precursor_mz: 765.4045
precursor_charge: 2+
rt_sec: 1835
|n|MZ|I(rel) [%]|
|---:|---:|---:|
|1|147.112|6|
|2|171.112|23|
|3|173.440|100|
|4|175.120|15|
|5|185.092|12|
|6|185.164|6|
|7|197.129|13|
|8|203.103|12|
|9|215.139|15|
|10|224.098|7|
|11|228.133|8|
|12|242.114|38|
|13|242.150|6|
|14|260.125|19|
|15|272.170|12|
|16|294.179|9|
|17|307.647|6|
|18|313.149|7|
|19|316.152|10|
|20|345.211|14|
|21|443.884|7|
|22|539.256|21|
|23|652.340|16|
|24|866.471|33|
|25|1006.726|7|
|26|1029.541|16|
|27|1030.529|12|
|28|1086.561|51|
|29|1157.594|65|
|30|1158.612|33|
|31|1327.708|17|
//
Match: TTGIAGYTLIYNSR
Match confidence: very strong, 99%
Also possible: none
Modified residues: none; Elemental formula: C68H108N18O22; Monoisotopic mass: 1528.7886 Da; Matched intensity: 61%; From protein: Fructose-1,6-bisphosphatase class 3 (fbp, Q18B55); Neutral mass: 1528.794 Da
What each peak is: 171.11: int GI, 175.12: y1, 185.09: b2-18, 197.13: int TL-18, 203.10: b2, 215.14: int TL, 242.11: b3-18, 242.15: int GIA, 260.13: b3, 539.26: y4, 652.34: y5, 866.47: y7, 1029.54: y8, 1086.56: y9, 1157.59: y10, 1327.71: y12

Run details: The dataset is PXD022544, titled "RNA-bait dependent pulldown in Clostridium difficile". Species: Clostridioides difficile 630. Conditions of this sample: strain: 630; material: cell lysate; extract: RNA-bait pull-down eluate (streptavidin beads). Protease for the digest: trypsin. MS2 spectra: HCD, acquired on Orbitrap Fusion.